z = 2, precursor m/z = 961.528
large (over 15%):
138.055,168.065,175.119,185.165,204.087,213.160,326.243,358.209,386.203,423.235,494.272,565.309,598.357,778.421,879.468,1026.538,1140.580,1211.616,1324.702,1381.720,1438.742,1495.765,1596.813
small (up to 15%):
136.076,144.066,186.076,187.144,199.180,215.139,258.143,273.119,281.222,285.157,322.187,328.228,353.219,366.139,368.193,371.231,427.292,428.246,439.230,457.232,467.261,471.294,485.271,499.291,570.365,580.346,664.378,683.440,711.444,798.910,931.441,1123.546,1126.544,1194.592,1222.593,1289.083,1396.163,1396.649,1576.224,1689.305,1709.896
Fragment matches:
y1 175.119
y2 322.187
y3 423.235
y4 494.272
y5 565.309
y6 664.378
y7 778.421
y8 879.468
y9 1026.538
y10 1140.580
y11 1211.616
y12 1324.702
y13 1381.720
y14 1438.742
y15 1495.765
y16 1596.813
y16^2+ 798.910
y17 1709.896
b2 213.160
b3 326.243
b4 427.292
b7 598.357
b8 711.444
y10-17 1123.546
y11-17 1194.592
b7-18 580.346
a2 185.165
a7 570.365
a8 683.440
int IT-28 187.144
int IT 215.139
int TGGG 273.119
int NVA 285.157
int TNVA 386.203
Potential peptides:
  VLITGGGIANFTNVAATFR, 0.99
Modifications: none
Calculated mass: 1921.0421 Da
Intensity explained: 71%
Protein's organism: Psylliodes chrysocephalus
Order not shown by the fragments: V1-L2

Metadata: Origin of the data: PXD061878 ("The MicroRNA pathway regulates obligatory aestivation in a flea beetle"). The sample was sourced from Psylliodes chrysocephalus. Protease for the digest: trypsin. Spectra were recorded on Q Exactive using HCD fragmentation.